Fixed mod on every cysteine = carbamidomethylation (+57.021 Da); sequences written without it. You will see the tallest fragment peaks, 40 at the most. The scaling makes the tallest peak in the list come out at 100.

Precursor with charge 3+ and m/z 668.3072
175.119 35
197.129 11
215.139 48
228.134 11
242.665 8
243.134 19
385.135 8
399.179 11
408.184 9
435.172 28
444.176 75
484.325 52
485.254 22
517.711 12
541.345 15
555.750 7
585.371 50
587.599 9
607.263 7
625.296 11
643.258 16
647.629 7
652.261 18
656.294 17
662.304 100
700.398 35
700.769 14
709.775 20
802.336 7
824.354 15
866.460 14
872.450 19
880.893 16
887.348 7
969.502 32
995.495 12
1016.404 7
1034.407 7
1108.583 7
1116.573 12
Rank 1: ELLSQYDFPGDDTPIVR plus a calcium ion in place of two protons (+37.947 Da), site not determined
How sure: fairly high, 90%
Precursor neutral mass: 2001.900 Da
Fragment matches: y1 (175.119), a2 (215.139), y4++ (242.665), b2 (243.134), int. PGDD (385.135), y4 (484.325), y9++ (485.254), y5 (585.371), y15+++ (587.599), y16+++ (625.296), precursor-H2O+++ (662.304), y6 (700.398), y14++ (824.354), y8 (872.450), y15++ (880.893), b7 (887.348), y9 (969.502), b8-H2O (1016.404), b8 (1034.407), y10 (1116.573)

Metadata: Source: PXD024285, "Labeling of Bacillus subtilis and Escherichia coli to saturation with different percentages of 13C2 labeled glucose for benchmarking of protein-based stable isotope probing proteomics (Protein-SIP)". The study covers Escherichia coli and Bacillus subtilis subsp. subtilis 6051-HGW. Cleavage enzyme: trypsin. The instrument was Q Exactive Plus, and the fragmentation method was HCD.